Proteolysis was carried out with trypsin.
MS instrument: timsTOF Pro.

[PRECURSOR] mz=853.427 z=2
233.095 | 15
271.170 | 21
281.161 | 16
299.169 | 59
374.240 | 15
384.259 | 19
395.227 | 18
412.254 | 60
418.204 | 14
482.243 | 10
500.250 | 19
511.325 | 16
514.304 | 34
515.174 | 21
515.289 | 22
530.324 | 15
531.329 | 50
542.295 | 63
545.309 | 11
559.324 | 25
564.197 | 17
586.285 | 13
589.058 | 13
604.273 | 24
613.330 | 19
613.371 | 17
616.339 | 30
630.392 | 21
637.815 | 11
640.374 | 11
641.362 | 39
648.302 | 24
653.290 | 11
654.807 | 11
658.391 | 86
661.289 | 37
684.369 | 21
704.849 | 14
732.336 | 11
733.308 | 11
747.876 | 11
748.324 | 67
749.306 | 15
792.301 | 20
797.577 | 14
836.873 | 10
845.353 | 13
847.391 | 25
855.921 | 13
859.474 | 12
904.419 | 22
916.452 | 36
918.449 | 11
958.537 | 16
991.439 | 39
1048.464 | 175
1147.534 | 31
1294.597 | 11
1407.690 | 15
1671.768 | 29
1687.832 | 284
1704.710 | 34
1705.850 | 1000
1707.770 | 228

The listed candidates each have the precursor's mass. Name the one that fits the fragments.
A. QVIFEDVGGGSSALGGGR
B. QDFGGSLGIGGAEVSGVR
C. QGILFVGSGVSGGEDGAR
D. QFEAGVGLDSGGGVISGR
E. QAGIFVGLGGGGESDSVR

(C)

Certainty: very high
Matched peaks:
281.161 → b3-18
299.169 → b3
384.259 → a4
395.227 → b4-17
412.254 → b4
418.204 → y4
531.329 → a5
542.295 → b5-17
559.324 → b5
604.273 → y6
640.374 → b6-18
641.362 → b6-17
658.391 → b6
661.289 → y7
748.324 → y8
847.391 → y9
859.474 → b9
904.419 → y10
958.537 → b10
991.439 → y11
1048.464 → y12
1147.534 → y13
1294.597 → y14
1407.690 → y15
1705.850 → parent